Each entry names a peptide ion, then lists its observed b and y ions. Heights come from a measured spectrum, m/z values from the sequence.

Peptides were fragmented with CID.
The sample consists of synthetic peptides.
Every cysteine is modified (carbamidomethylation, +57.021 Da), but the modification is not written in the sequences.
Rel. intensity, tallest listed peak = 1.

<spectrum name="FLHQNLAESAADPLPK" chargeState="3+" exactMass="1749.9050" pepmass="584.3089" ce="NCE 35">
<msms>
  <pt mz="998.515" intensity="0.02" label="y10"/>
  <pt mz="953.484" intensity="0.10" label="b8"/>
  <pt mz="927.478" intensity="0.11" label="y9"/>
  <pt mz="824.441" intensity="0.12" label="b7"/>
  <pt mz="802.907" intensity="0.06" label="b15++"/>
  <pt mz="802.426" intensity="0.04" label="y15++"/>
  <pt mz="798.436" intensity="0.19" label="y8"/>
  <pt mz="754.381" intensity="0.28" label="b14++"/>
  <pt mz="753.404" intensity="0.20" label="b6"/>
  <pt mz="745.884" intensity="0.03" label="y14++"/>
  <pt mz="711.404" intensity="0.19" label="y7"/>
  <pt mz="697.839" intensity="0.02" label="b13++"/>
  <pt mz="677.354" intensity="0.02" label="y13++"/>
  <pt mz="649.312" intensity="0.19" label="b12++"/>
  <pt mz="640.320" intensity="1.00" label="b5"/>
  <pt mz="591.799" intensity="0.01" label="b11++"/>
  <pt mz="569.329" intensity="0.25" label="y5"/>
  <pt mz="556.280" intensity="0.82" label="b10++"/>
  <pt mz="526.277" intensity="0.02" label="b4"/>
  <pt mz="520.762" intensity="0.19" label="b9++"/>
  <pt mz="499.761" intensity="0.06" label="y10++"/>
  <pt mz="477.246" intensity="0.30" label="b8++"/>
  <pt mz="464.243" intensity="0.06" label="y9++"/>
  <pt mz="454.302" intensity="0.25" label="y4"/>
  <pt mz="412.724" intensity="0.13" label="b7++"/>
  <pt mz="399.721" intensity="0.13" label="y8++"/>
  <pt mz="398.219" intensity="0.08" label="b3"/>
  <pt mz="377.206" intensity="0.03" label="b6++"/>
  <pt mz="356.205" intensity="0.03" label="y7++"/>
  <pt mz="263.642" intensity="0.01" label="b4++"/>
  <pt mz="244.166" intensity="0.08" label="y2"/>
  <pt mz="227.655" intensity="0.02" label="y4++"/>
</msms>
</spectrum>

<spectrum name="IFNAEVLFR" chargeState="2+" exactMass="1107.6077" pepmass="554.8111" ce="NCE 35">
<msms>
  <pt mz="995.531" intensity="0.08" label="y8"/>
  <pt mz="934.503" intensity="0.04" label="b8"/>
  <pt mz="848.462" intensity="1.00" label="y7"/>
  <pt mz="787.435" intensity="0.12" label="b7"/>
  <pt mz="734.420" intensity="0.25" label="y6"/>
  <pt mz="674.351" intensity="0.10" label="b6"/>
  <pt mz="663.382" intensity="0.34" label="y5"/>
  <pt mz="575.282" intensity="0.07" label="b5"/>
  <pt mz="534.340" intensity="0.22" label="y4"/>
  <pt mz="498.269" intensity="0.07" label="y8++"/>
  <pt mz="446.240" intensity="0.12" label="b4"/>
  <pt mz="435.271" intensity="0.22" label="y3"/>
  <pt mz="424.735" intensity="0.03" label="y7++"/>
  <pt mz="375.203" intensity="0.11" label="b3"/>
  <pt mz="322.187" intensity="0.25" label="y2"/>
  <pt mz="261.160" intensity="0.24" label="b2"/>
  <pt mz="175.119" intensity="0.02" label="y1"/>
</msms>
</spectrum>

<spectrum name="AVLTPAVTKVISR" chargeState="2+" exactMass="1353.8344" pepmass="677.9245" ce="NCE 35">
<msms>
  <pt mz="1184.736" intensity="0.05" label="y11"/>
  <pt mz="1180.730" intensity="0.03" label="b12"/>
  <pt mz="1093.698" intensity="0.02" label="b11"/>
  <pt mz="1071.652" intensity="0.14" label="y10"/>
  <pt mz="980.614" intensity="0.03" label="b10"/>
  <pt mz="970.604" intensity="1.00" label="y9"/>
  <pt mz="881.545" intensity="0.01" label="b9"/>
  <pt mz="873.552" intensity="0.06" label="y8"/>
  <pt mz="802.515" intensity="0.07" label="y7"/>
  <pt mz="753.451" intensity="0.01" label="b8"/>
  <pt mz="703.446" intensity="0.10" label="y6"/>
  <pt mz="652.403" intensity="0.04" label="b7"/>
  <pt mz="642.406" intensity="0.06" label="y12++"/>
  <pt mz="602.398" intensity="0.06" label="y5"/>
  <pt mz="592.872" intensity="0.33" label="y11++"/>
  <pt mz="590.869" intensity="0.01" label="b12++"/>
  <pt mz="553.334" intensity="0.03" label="b6"/>
  <pt mz="547.353" intensity="0.01" label="b11++"/>
  <pt mz="536.330" intensity="0.31" label="y10++"/>
  <pt mz="485.806" intensity="0.46" label="y9++"/>
  <pt mz="482.297" intensity="0.01" label="b5"/>
  <pt mz="474.303" intensity="0.06" label="y4"/>
  <pt mz="437.279" intensity="0.01" label="y8++"/>
  <pt mz="401.761" intensity="0.06" label="y7++"/>
  <pt mz="385.245" intensity="0.14" label="b4"/>
  <pt mz="375.235" intensity="0.03" label="y3"/>
  <pt mz="284.197" intensity="0.05" label="b3"/>
  <pt mz="262.151" intensity="0.02" label="y2"/>
</msms>
</spectrum>

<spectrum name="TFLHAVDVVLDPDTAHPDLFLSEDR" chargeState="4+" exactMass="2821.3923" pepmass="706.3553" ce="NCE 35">
<msms>
  <pt mz="1210.647" intensity="0.03" label="b11"/>
  <pt mz="1102.555" intensity="0.01" label="b20++"/>
  <pt mz="1095.620" intensity="0.01" label="b10"/>
  <pt mz="982.536" intensity="0.17" label="b9"/>
  <pt mz="970.473" intensity="0.05" label="y17++"/>
  <pt mz="920.939" intensity="0.59" label="y16++"/>
  <pt mz="883.467" intensity="0.21" label="b8"/>
  <pt mz="866.439" intensity="0.03" label="b16++"/>
  <pt mz="864.397" intensity="0.75" label="y15++"/>
  <pt mz="858.766" intensity="0.02" label="y23+++"/>
  <pt mz="806.884" intensity="1.00" label="y14++"/>
  <pt mz="797.909" intensity="0.02" label="b15++"/>
  <pt mz="784.399" intensity="0.03" label="b7"/>
  <pt mz="758.357" intensity="0.01" label="y13++"/>
  <pt mz="680.341" intensity="0.02" label="y18+++"/>
  <pt mz="669.372" intensity="0.03" label="b6"/>
  <pt mz="647.318" intensity="0.07" label="y17+++"/>
  <pt mz="619.305" intensity="0.01" label="y5"/>
  <pt mz="614.801" intensity="0.13" label="y10++"/>
  <pt mz="605.827" intensity="0.31" label="b11++"/>
  <pt mz="576.601" intensity="0.08" label="y15+++"/>
  <pt mz="548.313" intensity="0.15" label="b10++"/>
  <pt mz="546.272" intensity="0.01" label="y9++"/>
  <pt mz="538.258" intensity="0.28" label="y14+++"/>
  <pt mz="506.221" intensity="0.02" label="y4"/>
  <pt mz="499.266" intensity="0.03" label="b4"/>
  <pt mz="491.771" intensity="0.20" label="b9++"/>
  <pt mz="442.237" intensity="0.06" label="b8++"/>
</msms>
</spectrum>

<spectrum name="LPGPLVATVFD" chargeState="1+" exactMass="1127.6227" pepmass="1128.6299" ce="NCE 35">
<msms>
  <pt mz="1015.546" intensity="0.15" label="y10"/>
  <pt mz="995.592" intensity="0.37" label="b10"/>
  <pt mz="918.493" intensity="0.17" label="y9"/>
  <pt mz="861.472" intensity="0.05" label="y8"/>
  <pt mz="848.524" intensity="1.00" label="b9"/>
  <pt mz="764.419" intensity="0.01" label="y7"/>
  <pt mz="749.456" intensity="0.16" label="b8"/>
  <pt mz="651.335" intensity="0.02" label="y6"/>
  <pt mz="648.408" intensity="0.18" label="b7"/>
  <pt mz="577.371" intensity="0.21" label="b6"/>
  <pt mz="552.266" intensity="0.02" label="y5"/>
  <pt mz="478.302" intensity="0.06" label="b5"/>
  <pt mz="365.218" intensity="0.15" label="b4"/>
</msms>
</spectrum>

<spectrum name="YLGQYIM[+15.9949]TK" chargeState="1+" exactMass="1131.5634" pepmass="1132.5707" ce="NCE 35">
<msms>
  <pt mz="986.465" intensity="0.20" label="b8"/>
  <pt mz="969.507" intensity="0.17" label="y8"/>
  <pt mz="885.417" intensity="0.22" label="b7"/>
  <pt mz="856.423" intensity="1.00" label="y7"/>
  <pt mz="799.402" intensity="0.11" label="y6"/>
  <pt mz="738.382" intensity="0.78" label="b6"/>
  <pt mz="671.343" intensity="0.43" label="y5"/>
  <pt mz="625.298" intensity="0.43" label="b5"/>
  <pt mz="508.280" intensity="0.49" label="y4"/>
  <pt mz="462.235" intensity="0.25" label="b4"/>
  <pt mz="395.196" intensity="0.52" label="y3"/>
  <pt mz="334.176" intensity="0.01" label="b3"/>
</msms>
</spectrum>

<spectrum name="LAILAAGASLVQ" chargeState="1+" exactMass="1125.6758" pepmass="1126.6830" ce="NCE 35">
<msms>
  <pt mz="980.614" intensity="1.00" label="b11"/>
  <pt mz="942.562" intensity="0.02" label="y10"/>
  <pt mz="881.545" intensity="0.41" label="b10"/>
  <pt mz="829.478" intensity="0.04" label="y9"/>
  <pt mz="768.461" intensity="0.18" label="b9"/>
  <pt mz="716.394" intensity="0.04" label="y8"/>
  <pt mz="681.429" intensity="0.17" label="b8"/>
  <pt mz="645.357" intensity="0.09" label="y7"/>
  <pt mz="610.392" intensity="0.04" label="b7"/>
  <pt mz="574.320" intensity="0.12" label="y6"/>
  <pt mz="553.371" intensity="0.03" label="b6"/>
  <pt mz="517.298" intensity="0.01" label="y5"/>
</msms>
</spectrum>